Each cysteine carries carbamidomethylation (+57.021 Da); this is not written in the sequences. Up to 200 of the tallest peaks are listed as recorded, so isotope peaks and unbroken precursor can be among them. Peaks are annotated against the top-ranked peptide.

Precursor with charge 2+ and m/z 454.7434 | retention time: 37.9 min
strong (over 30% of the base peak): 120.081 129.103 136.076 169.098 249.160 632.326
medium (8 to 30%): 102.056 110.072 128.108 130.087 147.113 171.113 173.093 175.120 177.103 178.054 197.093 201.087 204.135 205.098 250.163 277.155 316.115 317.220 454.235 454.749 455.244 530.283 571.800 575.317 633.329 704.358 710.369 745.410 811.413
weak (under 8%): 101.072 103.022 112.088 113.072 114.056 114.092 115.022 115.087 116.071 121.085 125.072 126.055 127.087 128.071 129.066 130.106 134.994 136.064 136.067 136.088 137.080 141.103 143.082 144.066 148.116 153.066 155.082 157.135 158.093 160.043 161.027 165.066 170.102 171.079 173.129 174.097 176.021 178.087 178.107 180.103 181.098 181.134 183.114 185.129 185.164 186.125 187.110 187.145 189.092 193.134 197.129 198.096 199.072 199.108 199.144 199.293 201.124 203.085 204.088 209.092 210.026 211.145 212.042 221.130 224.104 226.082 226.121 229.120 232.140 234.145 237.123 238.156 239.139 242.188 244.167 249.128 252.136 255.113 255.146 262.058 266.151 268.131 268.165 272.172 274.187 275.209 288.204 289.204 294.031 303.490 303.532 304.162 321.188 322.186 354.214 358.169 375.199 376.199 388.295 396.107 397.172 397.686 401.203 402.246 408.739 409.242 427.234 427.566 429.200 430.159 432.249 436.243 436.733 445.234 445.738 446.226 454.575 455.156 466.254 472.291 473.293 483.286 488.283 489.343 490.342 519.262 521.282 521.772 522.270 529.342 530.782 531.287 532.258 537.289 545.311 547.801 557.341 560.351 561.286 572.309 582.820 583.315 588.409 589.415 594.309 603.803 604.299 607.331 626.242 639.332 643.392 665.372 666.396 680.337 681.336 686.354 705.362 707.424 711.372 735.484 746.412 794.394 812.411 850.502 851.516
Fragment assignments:
mz,ion
147.113,y1
204.135,y2
317.220,y3
432.249,y4
561.286,y5
632.326,y6
745.410,y7
277.155,b2
129.103,y1-18
130.087,y1-17
186.125,y2-18
187.110,y2-17
249.160,a2
445.738,prec-18^2
446.226,prec-17^2
316.115,internal-AED
429.200,internal-LAED
102.056,immonium E
136.076,immonium Y
130.106,y1-18 iso1
137.080,immonium Y iso1
148.116,y1 iso1
250.163,a2 iso1
633.329,y6 iso1
746.412,y7 iso1
Top candidate: YLAEDLGK, 0.99
Chemical formula: C41H65N9O14
Monoisotopic mass: 907.4651 Da
Error: +7.9 ppm
Bond coverage: 7 of 7
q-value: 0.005
Protein match: Enoyl-[acyl-carrier-protein] reductase [NADH] (fabI, A0ABT6TEU0)
Location: 174-181
Observed mass: 907.472 Da
Order not shown by the fragments: none

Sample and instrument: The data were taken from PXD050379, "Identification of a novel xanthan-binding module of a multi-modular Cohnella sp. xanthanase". Sample from Cohnella sp. Conditions of this sample: strain: 56 VKM B-36720; genome: JAZDQE000000000; material: culture supernatant (secretome); extract: in-gel tryptic digest. Digest: trypsin. Instrument and fragmentation method: Q Exactive HF, HCD.